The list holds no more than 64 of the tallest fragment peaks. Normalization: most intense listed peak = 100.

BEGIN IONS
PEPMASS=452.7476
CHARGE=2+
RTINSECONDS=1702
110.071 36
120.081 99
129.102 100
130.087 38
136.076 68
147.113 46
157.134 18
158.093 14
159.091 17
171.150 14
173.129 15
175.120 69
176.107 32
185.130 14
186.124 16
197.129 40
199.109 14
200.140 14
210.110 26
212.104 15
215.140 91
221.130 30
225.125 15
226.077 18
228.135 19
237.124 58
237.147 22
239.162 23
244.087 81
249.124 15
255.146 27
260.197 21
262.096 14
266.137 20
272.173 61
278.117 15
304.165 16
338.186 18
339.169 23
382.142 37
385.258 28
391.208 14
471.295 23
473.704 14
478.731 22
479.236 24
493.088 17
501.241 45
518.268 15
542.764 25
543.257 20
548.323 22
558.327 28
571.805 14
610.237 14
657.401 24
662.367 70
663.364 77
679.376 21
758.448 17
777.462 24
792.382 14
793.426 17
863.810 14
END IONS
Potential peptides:
- EINYLPR 0.99
Formula: C41H65N11O12
Monoisotopic mass: 903.4814 Da
Error: -0.8 ppm
Share of listed intensity explained: 25%
Cleavages seen: 5 of 6
From protein: Large ribosomal subunit protein uL24m (mRpL24, Q9VMY1)
Position in protein: 36-42
Measured neutral mass: 903.481 Da
Order not fixed by the main ion series: E1-I2
Peak identities: 175.120 [y1+] | 272.173 [y2+] | 385.258 [y3+] | 548.323 [y4+] | 662.367 [y5+] | 158.093 [y1-NH3+] | 255.146 [y2-NH3+] | 225.125 [b2-H2O+] | 339.169 [b3-H2O+] | 215.140 [a2+] | 136.076 [immonium Y]

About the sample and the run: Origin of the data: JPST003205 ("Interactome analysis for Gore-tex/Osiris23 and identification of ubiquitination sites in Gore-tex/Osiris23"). Biological source: Drosophila melanogaster. Recorded for this sample: strain: Schneider 2 (S2) cells; material: cultured cells; medium: Sf-900II serum-free medium. The digesting enzyme was trypsin.